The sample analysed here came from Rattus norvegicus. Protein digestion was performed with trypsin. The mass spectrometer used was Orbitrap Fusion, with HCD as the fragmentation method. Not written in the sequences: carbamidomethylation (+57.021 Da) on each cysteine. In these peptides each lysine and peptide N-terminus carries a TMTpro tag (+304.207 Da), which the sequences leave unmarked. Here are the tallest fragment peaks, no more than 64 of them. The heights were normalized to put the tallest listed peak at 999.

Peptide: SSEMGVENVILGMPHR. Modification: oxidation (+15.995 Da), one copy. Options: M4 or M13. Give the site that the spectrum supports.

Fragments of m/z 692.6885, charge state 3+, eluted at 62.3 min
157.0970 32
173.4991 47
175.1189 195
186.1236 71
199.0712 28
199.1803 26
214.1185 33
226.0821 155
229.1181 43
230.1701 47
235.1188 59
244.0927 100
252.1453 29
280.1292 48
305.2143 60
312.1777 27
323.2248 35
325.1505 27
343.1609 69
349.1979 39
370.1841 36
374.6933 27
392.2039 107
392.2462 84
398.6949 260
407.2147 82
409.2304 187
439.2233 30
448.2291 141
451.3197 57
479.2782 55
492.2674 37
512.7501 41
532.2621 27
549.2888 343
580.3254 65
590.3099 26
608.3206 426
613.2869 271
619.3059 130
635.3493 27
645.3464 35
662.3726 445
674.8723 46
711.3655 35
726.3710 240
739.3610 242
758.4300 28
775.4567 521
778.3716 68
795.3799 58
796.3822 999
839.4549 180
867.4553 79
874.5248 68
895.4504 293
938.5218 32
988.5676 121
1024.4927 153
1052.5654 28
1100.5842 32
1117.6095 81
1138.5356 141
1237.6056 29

It sits on M13: SSEMGVENVILGM[+15.9949]PHR. Compatible with y5 at 613.2869, b5 at 796.3822 and b6 at 895.4504: M13. Not compatible: M4.

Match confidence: near certain, 99%
Ions assigned: 157.0970 = internal GV | 175.1189 = y1 | 186.1236 = internal NV-CO | 214.1185 = internal NV | 226.0821 = internal EN-H2O | 229.1181 = internal VE | 235.1188 = internal PH | 244.0927 = internal EN | 305.2143 = tag ion | 312.1777 = y2 | 325.1505 = internal VEN-H2O | 343.1609 = internal VEN | 392.2039 = y3-NH3 | 392.2462 = b1 | 409.2304 = y3 | 479.2782 = b2 | 492.2674 = y4-CH4SO | 549.2888 = y5-CH4SO | 580.3254 = a3 | 590.3099 = b3-H2O | 608.3206 = b3 | 613.2869 = y5 | 662.3726 = y6-CH4SO | 711.3655 = a4 | 726.3710 = y6 | 739.3610 = b4 | 775.4567 = y7-CH4SO | 778.3716 = b5-H2O | 796.3822 = b5 | 839.4549 = y7 | 867.4553 = a6 | 874.5248 = y8-CH4SO | 895.4504 = b6 | 938.5218 = y8 | 988.5676 = y9-CH4SO | 1024.4927 = b7 | 1052.5654 = y9 | 1117.6095 = y10-CH4SO | 1138.5356 = b8 | 1237.6056 = b9